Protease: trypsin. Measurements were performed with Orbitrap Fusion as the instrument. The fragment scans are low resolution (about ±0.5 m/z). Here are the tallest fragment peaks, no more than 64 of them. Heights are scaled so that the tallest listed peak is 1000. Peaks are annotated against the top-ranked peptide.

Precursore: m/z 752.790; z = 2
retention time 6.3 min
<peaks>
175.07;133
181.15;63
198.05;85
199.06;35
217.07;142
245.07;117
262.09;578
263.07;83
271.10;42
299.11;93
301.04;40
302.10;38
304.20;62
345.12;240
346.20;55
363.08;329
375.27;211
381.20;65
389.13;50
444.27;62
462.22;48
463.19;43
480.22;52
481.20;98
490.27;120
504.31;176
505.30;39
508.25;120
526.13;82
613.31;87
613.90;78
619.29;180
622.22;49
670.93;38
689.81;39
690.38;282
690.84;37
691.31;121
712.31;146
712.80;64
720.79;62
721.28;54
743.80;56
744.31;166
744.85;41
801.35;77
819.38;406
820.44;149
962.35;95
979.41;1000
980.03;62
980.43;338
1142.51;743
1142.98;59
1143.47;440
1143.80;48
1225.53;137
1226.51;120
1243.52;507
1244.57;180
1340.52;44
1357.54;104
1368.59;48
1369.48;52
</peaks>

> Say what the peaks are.
y1	175.07
y2	304.20
y3	375.27
y4	504.31
y5	619.29
y6	690.38
y7	819.38
y8	979.41
y8 2+	490.27
y9	1142.51
y10	1243.52
y10 2+	622.22
y11	1357.54
b2	262.09
b3	363.08
b4	526.13
y7-H2O	801.35
y8-NH3	962.35
y8-H2O 2+	481.20
y10-H2O	1225.53
y10-H2O 2+	613.31
y11-NH3	1340.52
b2-NH3	245.07
b3-H2O	345.12
b4-H2O	508.25
p-H2O 2+	743.80
y4 iso1	505.30
y7 iso1	820.44
y10 iso1	1244.57

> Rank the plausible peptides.
M[+15.9949]NTYC[+57.0215]EADEAER
Match probability: 99%
Could also be: n/a

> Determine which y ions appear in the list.
y1, y2, y3, y4, y5, y6, y7, y8, y9, y10 and y11.

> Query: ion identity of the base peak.
The identity of the m/z 979.41 peak is y8: the last 8 residues (CEADEAER), charge 1+.